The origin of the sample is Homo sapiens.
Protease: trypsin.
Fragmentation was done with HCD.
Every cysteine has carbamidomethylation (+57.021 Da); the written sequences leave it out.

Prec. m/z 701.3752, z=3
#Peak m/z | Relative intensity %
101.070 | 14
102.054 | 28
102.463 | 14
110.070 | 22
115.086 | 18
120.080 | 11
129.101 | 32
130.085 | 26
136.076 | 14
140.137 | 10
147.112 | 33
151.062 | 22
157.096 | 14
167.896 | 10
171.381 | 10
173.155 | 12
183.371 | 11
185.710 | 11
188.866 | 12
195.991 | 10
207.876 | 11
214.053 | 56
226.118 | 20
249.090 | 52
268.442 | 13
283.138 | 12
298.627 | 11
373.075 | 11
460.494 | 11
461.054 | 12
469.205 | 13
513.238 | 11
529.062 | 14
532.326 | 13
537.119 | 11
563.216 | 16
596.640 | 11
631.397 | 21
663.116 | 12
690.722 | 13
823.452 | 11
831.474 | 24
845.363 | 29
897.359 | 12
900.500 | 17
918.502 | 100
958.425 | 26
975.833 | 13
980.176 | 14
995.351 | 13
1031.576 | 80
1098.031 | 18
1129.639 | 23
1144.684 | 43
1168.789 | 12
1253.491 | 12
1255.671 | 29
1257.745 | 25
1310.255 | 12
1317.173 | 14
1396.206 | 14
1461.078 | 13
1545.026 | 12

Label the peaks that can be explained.
918.502 -> y9 | 1031.576 -> y10 | 249.090 -> b2 | 1144.684 -> y11 | 147.112 -> y1 | 129.101 -> y1-H2O | 102.054 -> immonium E | 958.425 -> b9 | 130.085 -> y1-NH3 | 1257.745 -> y12 | 831.474 -> y8 | 631.397 -> y6 | 900.500 -> y9-H2O | 563.216 -> b5 | 101.070 -> immonium Q | 532.326 -> y5 | 283.138 -> internal GPQ

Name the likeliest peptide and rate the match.
TM[Oxidation]QGEGPQLLLSEAVSRAAK
Estimated confidence: very strong